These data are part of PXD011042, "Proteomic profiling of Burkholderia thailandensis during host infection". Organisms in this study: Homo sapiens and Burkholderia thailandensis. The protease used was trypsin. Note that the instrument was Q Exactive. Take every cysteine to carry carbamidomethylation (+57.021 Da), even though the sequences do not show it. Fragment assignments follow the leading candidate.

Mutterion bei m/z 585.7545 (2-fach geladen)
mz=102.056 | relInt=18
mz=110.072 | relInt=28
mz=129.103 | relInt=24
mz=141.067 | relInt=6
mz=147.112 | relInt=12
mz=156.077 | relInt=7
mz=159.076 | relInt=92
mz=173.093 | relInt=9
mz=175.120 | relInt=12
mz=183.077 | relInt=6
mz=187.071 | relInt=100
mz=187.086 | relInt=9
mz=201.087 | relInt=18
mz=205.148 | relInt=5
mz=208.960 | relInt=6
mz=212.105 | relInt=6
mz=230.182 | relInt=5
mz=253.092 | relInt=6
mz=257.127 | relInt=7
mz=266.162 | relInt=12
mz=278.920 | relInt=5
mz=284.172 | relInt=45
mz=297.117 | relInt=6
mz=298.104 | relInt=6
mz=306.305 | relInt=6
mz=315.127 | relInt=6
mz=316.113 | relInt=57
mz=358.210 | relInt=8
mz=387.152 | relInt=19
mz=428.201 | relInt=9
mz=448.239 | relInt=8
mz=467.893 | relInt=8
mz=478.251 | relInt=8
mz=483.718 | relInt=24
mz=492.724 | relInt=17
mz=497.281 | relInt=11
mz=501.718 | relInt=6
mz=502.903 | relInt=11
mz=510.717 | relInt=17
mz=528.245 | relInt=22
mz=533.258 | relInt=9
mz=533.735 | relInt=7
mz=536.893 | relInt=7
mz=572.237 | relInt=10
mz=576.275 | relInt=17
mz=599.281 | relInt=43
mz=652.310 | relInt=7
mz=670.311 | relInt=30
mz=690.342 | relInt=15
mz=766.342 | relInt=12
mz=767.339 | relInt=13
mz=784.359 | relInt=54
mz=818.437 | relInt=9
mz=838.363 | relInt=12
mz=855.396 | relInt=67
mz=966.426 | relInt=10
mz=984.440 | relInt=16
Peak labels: y(1) = 147.11 | y(2) = 284.17 | y(4) = 528.25 | y(5) = 599.28 | y(6) = 670.31 | y(7) = 784.36 | y(8) = 855.40 | y(8)++ = 428.20 | y(9) = 984.44 | y(9)++ = 492.72 | b(2) = 187.07 | b(3) = 316.11 | b(4) = 387.15 | b(6) = 572.24 | y(1)-H2O = 129.10 | y(2)-H2O = 266.16 | y(6)-H2O = 652.31 | y(7)-H2O = 766.34 | y(7)-NH3 = 767.34 | y(8)-NH3 = 838.36 | y(9)-H2O = 966.43 | y(9)-H2O++ = 483.72 | b(3)-H2O = 298.10 | a(2) = 159.08 | int(AE-CO) = 173.09 | int(AE-H2O) = 183.08 | int(AE) = 201.09 | int(DH) = 253.09 | int(ANA) = 257.13 | Imm-E = 102.06 | Imm-H = 110.07
Matches:
- DAEANAAEDHK | high, 99%
Formula: C46H71N15O21
Calculated mass: 1169.4949 Da
Cleavages seen: 8 of 10
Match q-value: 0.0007
Protein: Chaperone protein DnaK (dnaK, Q2SYZ4)